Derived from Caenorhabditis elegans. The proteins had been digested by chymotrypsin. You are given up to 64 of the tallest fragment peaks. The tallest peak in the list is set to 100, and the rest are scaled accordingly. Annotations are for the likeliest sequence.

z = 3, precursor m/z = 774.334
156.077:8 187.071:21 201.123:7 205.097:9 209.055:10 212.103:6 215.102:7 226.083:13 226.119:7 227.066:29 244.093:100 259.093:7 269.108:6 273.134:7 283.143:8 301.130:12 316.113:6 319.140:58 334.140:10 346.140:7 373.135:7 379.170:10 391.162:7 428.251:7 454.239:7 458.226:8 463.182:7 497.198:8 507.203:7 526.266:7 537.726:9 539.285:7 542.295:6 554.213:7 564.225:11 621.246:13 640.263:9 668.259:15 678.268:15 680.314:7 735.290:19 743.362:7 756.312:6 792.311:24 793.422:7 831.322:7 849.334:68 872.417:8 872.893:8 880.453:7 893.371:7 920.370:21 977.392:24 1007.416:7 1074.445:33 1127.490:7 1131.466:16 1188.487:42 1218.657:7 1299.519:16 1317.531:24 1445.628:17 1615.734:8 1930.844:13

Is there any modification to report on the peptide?
None.

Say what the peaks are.
319.140 → y2 +HY
507.203 → y4 +GM
564.225 → y5 +G
621.246 → y6 +G
678.268 → y7 +G
735.290 → y8 +G
792.311 → y9 +G
849.334 → y10 +G
920.370 → y11 +A
977.392 → y12 +G
1074.445 → y13 +P
537.726 → y13++
1131.466 → y14 +G
1188.487 → y15 +G
1317.531 → y16 +E
1445.628 → y17 +K
1615.734 → y19 +GL
872.893 → y20++ +E
1930.844 → y22 +GE
244.093 → b2 +DQ
391.162 → b3 +F
301.130 → y2-H2O
1299.519 → y16-H2O
226.083 → b2-H2O
227.066 → b2-NH3
187.071 → int. GE
205.097 → int. FG
212.103 → int. GGP
226.119 → int. PGA
259.093 → int. EE
269.108 → int. MH
283.143 → int. GPGA
316.113 → int. GEE
334.140 → int. FGE
373.135 → int. GEEG
428.251 → int. EGLK
463.182 → int. FGEE

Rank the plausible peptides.
DQFGEEGLKEGGPGAGGGGGGGMHY [99%]

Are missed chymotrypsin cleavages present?
Yes: after F3 and L8 (2 in all).

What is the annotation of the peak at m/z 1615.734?
The ion at m/z 1615.734 is y19, corresponding to the last 19 residues (GLKEGGPGAGGGGGGGMHY), charge 1+.